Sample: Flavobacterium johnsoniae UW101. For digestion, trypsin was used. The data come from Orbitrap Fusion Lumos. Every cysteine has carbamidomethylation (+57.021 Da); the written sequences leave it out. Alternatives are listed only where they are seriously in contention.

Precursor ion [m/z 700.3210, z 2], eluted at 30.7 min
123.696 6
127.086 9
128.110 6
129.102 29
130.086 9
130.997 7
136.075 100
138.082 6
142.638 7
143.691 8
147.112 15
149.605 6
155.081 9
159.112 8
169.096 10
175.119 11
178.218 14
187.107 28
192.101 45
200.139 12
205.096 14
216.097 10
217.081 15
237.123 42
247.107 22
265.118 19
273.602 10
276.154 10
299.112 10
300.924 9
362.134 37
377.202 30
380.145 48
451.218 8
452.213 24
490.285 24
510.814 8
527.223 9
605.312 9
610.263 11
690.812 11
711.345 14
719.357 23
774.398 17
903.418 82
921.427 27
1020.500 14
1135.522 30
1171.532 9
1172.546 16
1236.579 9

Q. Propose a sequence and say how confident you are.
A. YTDVW(ox)NDLTEK (highly likely)

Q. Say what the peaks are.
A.
147.112	y1
276.154	y2
377.202	y3
490.285	y4
605.312	y5
719.357	y6
921.427	y7
1020.500	y8
1135.522	y9
1236.579	y10
265.118	b2
380.145	b3
129.102	y1-H2O
130.086	y1-NH3
903.418	y7-H2O
452.213	y7-H2O^2
247.107	b2-H2O
362.134	b3-H2O
237.123	a2
217.081	internal TD
136.075	immonium Y

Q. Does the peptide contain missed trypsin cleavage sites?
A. There are none.

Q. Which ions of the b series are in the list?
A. b2 and b3.

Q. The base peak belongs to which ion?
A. m/z 136.075: immonium Y, the immonium ion of tyrosine.

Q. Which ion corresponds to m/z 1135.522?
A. m/z 1135.522 is identified as y9, representing the last 9 residues (DVWNDLTEK), charge 1+.